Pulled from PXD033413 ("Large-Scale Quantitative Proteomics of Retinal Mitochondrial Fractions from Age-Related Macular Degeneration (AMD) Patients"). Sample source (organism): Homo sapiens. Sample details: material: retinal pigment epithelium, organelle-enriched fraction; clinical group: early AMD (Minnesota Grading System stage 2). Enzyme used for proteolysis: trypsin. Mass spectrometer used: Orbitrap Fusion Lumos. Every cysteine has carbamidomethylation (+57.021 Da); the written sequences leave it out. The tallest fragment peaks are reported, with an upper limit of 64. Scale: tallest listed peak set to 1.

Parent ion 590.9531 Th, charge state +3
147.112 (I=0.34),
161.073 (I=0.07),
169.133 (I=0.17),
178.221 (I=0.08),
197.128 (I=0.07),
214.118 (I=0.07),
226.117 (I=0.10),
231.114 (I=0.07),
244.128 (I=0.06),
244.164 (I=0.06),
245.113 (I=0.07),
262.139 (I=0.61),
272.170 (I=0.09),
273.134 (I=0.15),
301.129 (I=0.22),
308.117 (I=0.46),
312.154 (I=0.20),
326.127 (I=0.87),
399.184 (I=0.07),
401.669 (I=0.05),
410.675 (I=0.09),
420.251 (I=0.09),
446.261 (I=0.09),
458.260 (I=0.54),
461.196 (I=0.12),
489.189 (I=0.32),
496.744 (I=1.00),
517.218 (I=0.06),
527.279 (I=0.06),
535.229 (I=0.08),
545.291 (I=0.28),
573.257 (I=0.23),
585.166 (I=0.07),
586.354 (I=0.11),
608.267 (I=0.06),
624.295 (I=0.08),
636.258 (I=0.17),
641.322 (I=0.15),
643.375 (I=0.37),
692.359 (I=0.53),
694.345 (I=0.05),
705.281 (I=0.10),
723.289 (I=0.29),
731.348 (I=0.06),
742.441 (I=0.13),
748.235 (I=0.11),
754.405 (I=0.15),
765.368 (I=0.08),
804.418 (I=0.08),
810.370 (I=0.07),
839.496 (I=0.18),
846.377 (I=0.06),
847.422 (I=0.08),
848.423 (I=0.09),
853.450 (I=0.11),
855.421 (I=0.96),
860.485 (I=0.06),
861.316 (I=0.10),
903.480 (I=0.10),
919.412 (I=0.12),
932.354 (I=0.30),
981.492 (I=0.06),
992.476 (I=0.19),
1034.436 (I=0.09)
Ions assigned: 147.112 [y1 +K], 586.354 [y6], 643.375 [y7 +G], 742.441 [y8 +V], 839.496 [y9 +P], 420.251 [y9^2+], 585.166 [b5], 748.235 [b6 +Y], 861.316 [b7 +L], 932.354 [b8 +A]
Interpretation: DCDGHYLAPVGPAGTLK
Reliability: fairly high
Next best: none in contention
Modified residues: only the fixed ones; Calculated mass: 1769.8407 Da; Error: -1.8 ppm; Protein match: Fascin-2 (FSCN2, O14926)